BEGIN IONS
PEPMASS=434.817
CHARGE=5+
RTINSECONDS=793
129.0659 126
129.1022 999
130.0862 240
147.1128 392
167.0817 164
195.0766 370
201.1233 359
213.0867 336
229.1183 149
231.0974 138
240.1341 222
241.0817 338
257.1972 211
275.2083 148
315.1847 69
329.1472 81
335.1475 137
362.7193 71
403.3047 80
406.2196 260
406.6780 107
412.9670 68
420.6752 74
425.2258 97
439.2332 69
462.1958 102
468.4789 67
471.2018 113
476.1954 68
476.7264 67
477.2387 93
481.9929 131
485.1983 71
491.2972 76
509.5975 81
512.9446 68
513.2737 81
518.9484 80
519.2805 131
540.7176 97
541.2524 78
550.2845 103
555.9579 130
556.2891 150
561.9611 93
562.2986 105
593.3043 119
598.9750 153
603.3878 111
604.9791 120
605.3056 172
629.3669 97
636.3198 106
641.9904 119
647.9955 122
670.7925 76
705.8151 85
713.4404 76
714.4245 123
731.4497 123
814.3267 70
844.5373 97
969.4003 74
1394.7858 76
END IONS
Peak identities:
147.1128,y1
275.2083,y2
403.3047,y3
603.3878,y5
731.4497,y6
844.5373,y7
491.2972,y8^2
518.9484,y12^3
561.9611,y13^3
604.9791,y14^3
647.9955,y15^3
229.1183,b2
129.1022,y1-H2O
130.0862,y1-NH3
257.1972,y2-H2O
713.4404,y6-H2O
714.4245,y6-NH3
201.1233,a2
329.1472,internal QAE
519.2805,y12^3 13C
562.2986,y13^3 13C
Plausible peptides:
* VEEEEERC[+57.0215]QHLQAEKKK, probability 99%
Chemical formula: C89H148N28O33S; Theoretical neutral mass: 2169.0484 Da; Share of listed intensity explained: 43%; Bonds covered: 11 of 16; Taxon: Homo sapiens

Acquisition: This sample is of Homo sapiens origin. Recorded for this sample: clinical group: histologically normal; time: fetal; material: gut; extract: basic reversed-phase peptide fractionation; method: basic reversed-phase fractionation, LTQ Orbitrap Elite; fraction: 04. Proteolysis: trypsin. The fragmentation method was HCD.